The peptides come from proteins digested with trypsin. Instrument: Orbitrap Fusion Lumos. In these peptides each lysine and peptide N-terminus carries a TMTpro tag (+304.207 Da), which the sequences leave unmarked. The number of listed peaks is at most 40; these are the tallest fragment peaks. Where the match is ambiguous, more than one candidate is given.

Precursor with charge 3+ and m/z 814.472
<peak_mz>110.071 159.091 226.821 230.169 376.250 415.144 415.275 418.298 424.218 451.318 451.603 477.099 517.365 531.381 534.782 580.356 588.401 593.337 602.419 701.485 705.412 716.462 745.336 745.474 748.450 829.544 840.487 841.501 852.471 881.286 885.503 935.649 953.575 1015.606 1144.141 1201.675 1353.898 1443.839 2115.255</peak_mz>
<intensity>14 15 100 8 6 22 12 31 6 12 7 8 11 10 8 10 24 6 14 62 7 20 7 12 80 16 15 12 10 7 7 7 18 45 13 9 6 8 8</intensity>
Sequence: LIANIADWLELHPAEK
How sure: confident, 99%
Formula: C101[13C]14H183N23[15N]4O30; Share of listed intensity explained: 41%; Observed mass: 2440.394 Da; Order taken from the database: A6-D7, L9-L11, P13-A14
Ions assigned: 110.071 [immonium H], 159.091 [immonium W], 418.298 [b1], 451.318 [y1], 531.381 [b2], 580.356 [y2], 602.419 [b3], 716.462 [b4], 748.450 [y4], 829.544 [b5], 885.503 [y5], 1015.606 [b7], 1201.675 [b8]